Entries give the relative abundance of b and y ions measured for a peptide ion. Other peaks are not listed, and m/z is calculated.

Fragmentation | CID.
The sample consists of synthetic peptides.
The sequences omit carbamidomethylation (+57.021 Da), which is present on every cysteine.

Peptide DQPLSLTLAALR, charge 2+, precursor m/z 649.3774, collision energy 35
244.093	15	b2
288.203	4	y2
341.146	2	b3
359.240	10	y3
379.250	1	y7²⁺
422.766	1	y8²⁺
430.277	13	y4
454.230	5	b4
479.308	1	y9²⁺
527.835	100	y10²⁺
541.262	4	b5
543.361	7	y5
591.864	1	y11²⁺
644.409	12	y6
654.346	1	b6
755.393	4	b7
757.493	11	y7
844.525	19	y8
868.477	5	b8
939.515	8	b9
957.609	3	y9
1010.552	4	b10
1054.662	79	y10
1123.636	3	b11

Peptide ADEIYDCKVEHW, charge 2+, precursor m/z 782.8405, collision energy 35
316.114	11	b3
342.156	14	y2
429.198	10	b4
471.199	4	y3
487.213	3	y7²⁺
498.211	1	b8²⁺
547.745	1	b9²⁺
568.745	9	y8²⁺
570.267	11	y4
592.261	7	b5
612.266	3	b10²⁺
625.287	25	y9²⁺
680.796	95	b11²⁺
689.808	100	y10²⁺
698.362	9	y5
707.288	12	b6
747.322	12	y11²⁺
858.393	34	y6
867.319	5	b7
973.420	33	y7
995.414	4	b8
1094.482	12	b9
1136.483	57	y8
1223.525	28	b10
1249.567	5	y9
1360.584	7	b11
1378.610	3	y10
1493.637	1	y11

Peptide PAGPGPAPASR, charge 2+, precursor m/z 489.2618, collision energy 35
169.097	13	b2
175.119	2	y1
226.119	22	b3
251.143	1	y5²⁺
262.151	2	y2
299.669	10	y6²⁺
323.171	4	b4
328.180	9	y7²⁺
333.188	1	y3
376.706	51	y8²⁺
380.193	23	b5
405.217	100	y9²⁺
430.241	31	y4
440.735	10	y10²⁺
477.246	5	b6
501.278	4	y5
548.283	12	b7
598.331	52	y6
645.336	2	b8
655.352	23	y7
716.373	2	b9
752.405	47	y8
803.405	2	b10
809.426	56	y9
880.464	13	y10

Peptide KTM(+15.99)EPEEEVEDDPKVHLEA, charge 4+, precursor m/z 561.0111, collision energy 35
189.096	1	b3²⁺
219.098	1	y2
230.150	1	b2
232.806	1	y6³⁺
235.124	1	y4²⁺
253.618	2	b4²⁺
265.157	1	y7³⁺
302.144	5	b5²⁺
303.499	1	y8³⁺
332.182	1	y3
341.842	1	y9³⁺
348.706	1	y6²⁺
366.665	24	b6²⁺
377.185	5	b3
384.856	1	y10³⁺
397.232	35	y7²⁺
417.879	19	y11³⁺
431.187	26	b7²⁺
454.745	16	y8²⁺
460.893	10	y12³⁺
469.241	5	y4
495.708	38	b8²⁺
503.907	32	y13³⁺
506.228	29	b4
512.259	23	y9²⁺
545.242	33	b9²⁺
546.921	4	y14³⁺
568.309	12	y5
576.780	89	y10²⁺
579.272	26	y15³⁺
591.601	1	b15³⁺
603.281	3	b5
609.763	5	b10²⁺
622.286	5	y16³⁺
626.314	100	y11²⁺
637.288	13	b16³⁺
667.277	3	b11²⁺
671.298	5	y17³⁺
690.836	81	y12²⁺
696.404	2	y6
704.981	9	y18³⁺
717.997	7	b18³⁺
724.790	30	b12²⁺
732.323	31	b6
755.357	83	y13²⁺
773.317	1	b13²⁺
793.457	4	y7
819.878	5	y14²⁺
837.364	1	b14²⁺
861.366	10	b7
868.405	2	y15²⁺
908.484	1	y8
955.428	1	b16²⁺
990.408	7	b8
1006.444	1	y17²⁺
1011.970	1	b17²⁺
1023.511	1	y9
1076.491	1	b18²⁺
1089.477	1	b9
1152.553	1	y10
1218.519	1	b10
1251.622	1	y11
1333.546	1	b11

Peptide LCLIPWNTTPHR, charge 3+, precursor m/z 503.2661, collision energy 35
175.119	9	y1
205.119	2	y3²⁺
255.643	2	y4²⁺
274.122	47	b2
306.167	7	y5²⁺
312.178	3	y2
363.188	9	y6²⁺
387.206	71	b3
409.231	53	y3
456.228	13	y7²⁺
500.290	1	b4
510.278	16	y4
561.296	43	y9²⁺
597.343	7	b5
611.326	25	y5
617.838	100	y10²⁺
667.340	12	b11²⁺
697.854	28	y11²⁺
725.369	26	y6
783.422	7	b6
897.465	5	b7
911.448	1	y7
998.513	1	b8
1008.501	5	y8
1099.560	1	b9

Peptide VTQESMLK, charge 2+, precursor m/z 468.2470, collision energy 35
147.113	3	y1
201.123	25	b2
239.638	1	y4²⁺
260.197	6	y2
304.160	1	y5²⁺
329.182	2	b3
368.189	24	y6²⁺
391.237	3	y3
418.713	23	y7²⁺
478.269	9	y4
545.257	1	b5
607.312	25	y5
676.297	3	b6
735.371	100	y6
789.381	6	b7
836.418	19	y7

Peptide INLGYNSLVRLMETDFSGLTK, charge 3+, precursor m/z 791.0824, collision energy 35
228.134	3	b2
248.160	1	y2
326.687	1	y6²⁺
341.218	5	b3
361.245	2	y3
384.200	1	y7²⁺
398.240	1	b4
418.266	3	y4
434.724	1	y8²⁺
499.245	1	y9²⁺
505.298	5	y5
561.303	2	b5
564.766	1	y10²⁺
565.819	5	b10²⁺
622.362	8	b11²⁺
652.366	11	y6
675.346	2	b6
687.882	12	b12²⁺
699.358	18	y12²⁺
748.893	10	y13²⁺
752.403	8	b13²⁺
762.378	3	b7
767.393	8	y7
802.927	2	b14²⁺
848.951	12	y15²⁺
860.440	9	b15²⁺
868.441	15	y8
875.462	2	b8
905.972	27	y16²⁺
933.975	1	b16²⁺
974.531	3	b9
977.491	5	b17²⁺
997.484	32	y9
1006.001	2	b18²⁺
1016.014	100	y18²⁺
1113.067	4	b20²⁺
1128.524	9	y10
1129.578	19	y20²⁺
1130.632	10	b10
1241.608	2	y11
1243.716	2	b11
1374.756	1	b12
1397.709	1	y12
1609.862	1	y14
1719.873	1	b15

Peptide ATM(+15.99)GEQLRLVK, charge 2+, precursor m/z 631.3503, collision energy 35
246.181	13	y2
320.127	3	b3
359.265	16	y3
377.149	4	b4
378.758	1	y6²⁺
443.279	19	y7²⁺
452.221	34	b8²⁺
471.790	11	y8²⁺
506.192	9	b5
508.763	56	b9²⁺
515.366	59	y4
545.308	100	y9²⁺
558.298	22	b10²⁺
595.832	35	y10²⁺
634.250	1	b6
747.334	13	b7
756.509	45	y6
885.552	12	y7
903.435	27	b8
942.573	47	y8
1016.519	38	b9
1089.609	7	y9
1115.588	96	b10

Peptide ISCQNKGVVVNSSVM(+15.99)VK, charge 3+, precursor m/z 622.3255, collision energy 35
197.112	1	y3²⁺
201.123	2	b2
246.181	3	y2
246.646	3	y4²⁺
290.162	1	y5²⁺
361.154	2	b3
366.179	1	b6²⁺
390.700	5	y7²⁺
393.217	8	y3
394.690	1	b7²⁺
440.234	20	y8²⁺
444.224	16	b8²⁺
489.768	11	y9²⁺
492.285	19	y4
493.758	57	b9²⁺
539.302	4	y10²⁺
543.292	58	b10²⁺
579.317	40	y5
600.314	43	b11²⁺
603.255	11	b5
631.860	4	y12²⁺
643.830	20	b12²⁺
666.349	48	y6
687.346	12	b13²⁺
688.882	9	y13²⁺
731.350	5	b6
736.880	2	b14²⁺
752.911	11	y14²⁺
780.392	100	y7
788.372	3	b7
832.927	9	y15²⁺
859.932	11	b16²⁺
876.443	16	y16²⁺
879.460	41	y8
887.440	35	b8
978.529	13	y9
986.509	41	b9
1077.597	2	y10
1085.577	9	b10
1134.619	1	y11
1262.714	1	y12
1373.684	1	b13

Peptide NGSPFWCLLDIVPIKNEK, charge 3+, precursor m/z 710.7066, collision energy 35
259.104	2	b3
276.155	1	y2
316.192	1	y5²⁺
356.156	1	b4
364.719	1	y6²⁺
390.198	1	y3
414.253	1	y7²⁺
470.795	1	y8²⁺
503.225	1	b5
518.293	1	y4
528.308	1	y9²⁺
631.377	1	y5
641.392	2	y11²⁺
689.304	8	b6
721.408	3	y12²⁺
728.430	3	y6
814.447	7	y13²⁺
827.499	2	y7
849.335	1	b7
887.982	3	y14²⁺
927.982	1	b16²⁺
936.508	100	y15²⁺
940.583	1	y8
962.419	1	b8
980.024	7	y16²⁺
992.503	1	b17²⁺
1008.535	2	y17²⁺
1055.609	1	y9
1075.503	1	b9
1168.694	1	y10
1190.530	1	b10
1281.778	1	y11
1303.614	1	b11
1402.682	1	b12
1441.808	1	y12
1499.735	1	b13

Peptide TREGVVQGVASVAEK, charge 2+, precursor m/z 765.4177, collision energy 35
258.156	18	b2
276.155	12	y2
347.193	52	y3
352.203	1	y7²⁺
380.714	2	y8²⁺
387.199	11	b3
414.222	4	b8²⁺
444.220	4	b4
446.261	18	y4
463.756	8	b9²⁺
494.277	1	y10²⁺
499.275	14	b10²⁺
533.293	46	y5
542.791	15	b11²⁺
543.289	27	b5
572.322	15	y12²⁺
592.325	6	b12²⁺
604.330	51	y6
627.844	12	b13²⁺
642.357	45	b6
692.365	6	b14²⁺
703.398	7	y7
760.420	4	y8
770.416	8	b7
827.437	23	b8
888.479	16	y9
926.505	76	b9
987.547	34	y10
997.543	63	b10
1084.575	31	b11
1086.615	18	y11
1143.637	12	y12
1183.643	100	b12
1254.680	78	b13
1272.679	16	y13
1383.723	90	b14

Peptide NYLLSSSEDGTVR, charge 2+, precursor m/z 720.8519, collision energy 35
274.187	3	y2
278.114	17	b2
338.667	1	y6²⁺
375.235	4	y3
382.183	1	y7²⁺
391.198	68	b3
425.699	1	y8²⁺
432.257	9	y4
469.215	1	y9²⁺
504.282	28	b4
525.757	1	y10²⁺
547.283	16	y5
582.299	6	y11²⁺
591.314	15	b5
663.830	4	y12²⁺
676.326	17	y6
678.346	5	b6
763.358	26	y7
765.378	3	b7
850.390	35	y8
894.420	3	b8
937.422	100	y9
1009.447	6	b9
1050.506	55	y10
1066.469	2	b10
1163.590	26	y11
1167.516	3	b11
1266.585	2	b12
1326.654	1	y12